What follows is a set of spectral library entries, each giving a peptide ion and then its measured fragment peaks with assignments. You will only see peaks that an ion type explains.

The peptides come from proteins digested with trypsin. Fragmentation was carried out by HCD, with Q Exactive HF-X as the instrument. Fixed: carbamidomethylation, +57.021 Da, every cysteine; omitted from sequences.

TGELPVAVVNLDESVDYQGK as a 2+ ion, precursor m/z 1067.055
159.0786 | 21 = b2
169.1358 | 19 = internal-PV-CO
197.1309 | 19 = internal-PV
204.1370 | 15 = y2
243.1380 | 14 = internal-EL
268.1690 | 33 = internal-PVA
288.1228 | 100 = b3
300.1598 | 10 = internal-GEL
332.1979 | 12 = y3
367.2388 | 31 = internal-PVAV
373.2135 | 10 = a4
383.1967 | 6 = b4-H2O
401.2082 | 31 = b4
466.3074 | 14 = internal-PVAVV
495.2621 | 20 = y4
498.2578 | 9 = b5
597.3326 | 14 = b6
610.2919 | 22 = y5
650.3577 | 10 = b7-H2O
668.3698 | 21 = b7
767.4406 | 20 = b8
796.3947 | 17 = y7
866.9533 | 40 = y16²⁺
923.4963 | 7 = y17²⁺
925.4382 | 14 = y8
1040.4655 | 28 = y9
1153.5527 | 18 = y10
1267.5983 | 47 = y11
1366.6674 | 55 = y12
1465.7386 | 29 = y13
1536.7731 | 29 = y14
1635.8450 | 7 = y15
1732.9004 | 35 = y16
Chance of being right: 99%

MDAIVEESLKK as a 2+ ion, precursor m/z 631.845
104.0546 | 24 = imm M
129.1041 | 22 = y1-H2O
147.1148 | 19 = y1
185.1673 | 31 = internal-IV-CO
213.1628 | 19 = internal-IV
219.0828 | 12 = a2
247.0780 | 61 = b2
275.2109 | 11 = y2
300.1599 | 9 = internal-DAI
318.1158 | 100 = b3
403.2061 | 21 = a4
431.2018 | 15 = b4
458.2698 | 9 = internal-ESLK
475.3294 | 10 = y4
508.8089 | 15 = y9²⁺
604.3738 | 11 = y5
733.4184 | 36 = y6
832.4880 | 86 = y7
945.5729 | 22 = y8
1016.6116 | 22 = y9
1131.6412 | 19 = y10
Chance of being right: 99%

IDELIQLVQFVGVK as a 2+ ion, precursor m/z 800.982
129.1043 | 5 = y1-H2O
130.0877 | 6 = y1-NH3
147.1148 | 14 = y1
201.1253 | 11 = a2
229.1211 | 33 = b2
242.1521 | 10 = internal-IQ
243.1377 | 9 = internal-EL
245.0798 | 9 = internal-DE
303.2077 | 27 = y3
341.2221 | 8 = internal-QLV
358.1657 | 100 = b3
402.2733 | 10 = y4
443.2570 | 16 = a4
471.2521 | 48 = b4
549.3462 | 7 = y5
677.4075 | 19 = y6
776.4764 | 30 = y7
889.5620 | 23 = y8
1000.5962 | 17 = y9-NH3
1017.6251 | 51 = y9
1130.6995 | 28 = y10
Chance of being right: 99%

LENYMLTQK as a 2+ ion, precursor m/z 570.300
102.0567 | 10 = imm E
129.1041 | 16 = y1-H2O
130.0881 | 7 = y1-NH3
136.0776 | 10 = imm Y
147.1147 | 15 = y1
215.1419 | 100 = a2
230.1169 | 6 = internal-TQ
243.1370 | 53 = b2
245.1344 | 5 = internal-ML
250.1222 | 10 = internal-NY-CO
258.1474 | 9 = y2-NH3
275.1740 | 9 = y2
278.1170 | 8 = internal-NY
357.1806 | 12 = b3
376.2238 | 32 = y3
409.1591 | 10 = internal-NYM
489.3087 | 21 = y4
620.3526 | 21 = y5
651.2841 | 6 = b5
783.4156 | 25 = y6
880.4324 | 7 = y7-NH3
897.4617 | 42 = y7
1009.4843 | 9 = y8-NH3
1026.5057 | 16 = y8
Chance of being right: 99%